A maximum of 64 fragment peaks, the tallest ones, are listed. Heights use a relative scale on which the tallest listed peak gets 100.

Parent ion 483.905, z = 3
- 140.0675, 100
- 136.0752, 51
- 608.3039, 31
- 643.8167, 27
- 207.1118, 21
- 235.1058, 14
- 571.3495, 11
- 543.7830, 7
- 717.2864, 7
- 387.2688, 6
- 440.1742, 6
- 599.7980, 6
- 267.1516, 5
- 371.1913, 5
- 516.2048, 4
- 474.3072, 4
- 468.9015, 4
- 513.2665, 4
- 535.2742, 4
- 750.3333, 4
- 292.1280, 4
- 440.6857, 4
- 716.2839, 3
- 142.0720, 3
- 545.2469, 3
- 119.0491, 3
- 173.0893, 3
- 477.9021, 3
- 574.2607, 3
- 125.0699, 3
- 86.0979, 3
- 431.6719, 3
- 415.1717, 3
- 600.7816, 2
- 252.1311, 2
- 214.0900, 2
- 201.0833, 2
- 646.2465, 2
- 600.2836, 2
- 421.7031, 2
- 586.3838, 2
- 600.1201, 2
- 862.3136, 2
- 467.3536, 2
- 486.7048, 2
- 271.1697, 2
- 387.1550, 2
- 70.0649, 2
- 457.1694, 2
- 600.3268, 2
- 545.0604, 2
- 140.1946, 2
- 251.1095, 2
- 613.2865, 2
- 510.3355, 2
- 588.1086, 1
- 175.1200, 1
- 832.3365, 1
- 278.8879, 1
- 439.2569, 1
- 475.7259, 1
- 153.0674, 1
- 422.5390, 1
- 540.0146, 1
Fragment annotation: y1 +R 175.12 | y3 +VL 387.27 | y4 +S 474.31 | y5 +P 571.35 | y9(2+) 543.78 | y10(2+) +E 608.30 | y11(2+) +A 643.82 | b2 +YA 235.11 | b7(2+) 440.17 | y2-17 271.17 | y9-17(2+) 535.27 | y10-17(2+) 599.80 | b7-17 862.31 | b7-17(2+) 431.67 | a2 207.11 | p-18(3+) 477.90 | internal ERDD 516.20 | immonium P 70.06 | immonium L/I 86.10 | immonium Y 136.08
Best candidate: YAEERDDPSVLR
Reliability: 0.99
Modifications: none | Molecular formula: C61H96N18O23 | Matched intensity: 50% | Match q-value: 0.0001 | Order not shown by the fragments: E4-D7, V10-L11

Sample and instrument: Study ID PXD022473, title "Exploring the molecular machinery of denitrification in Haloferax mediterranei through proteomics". Source organism: Haloferax mediterranei ATCC 33500. Experimental condition: strain: R-4 (ATCC 33500); material: membrane fraction (detergent micelles); genotype: wild type; treatment: anaerobic with 50 mM nitrate (denitrifying); time: 6 days anaerobic incubation; medium: 20% salt water with 0.5% yeast extract; extract: Triton X-100 solubilised membrane proteins; method: reversed-phase peptide LC, positive ESI QTOF, Auto MS/MS. Proteolysis was carried out with trypsin. Fragmentation was carried out by CID.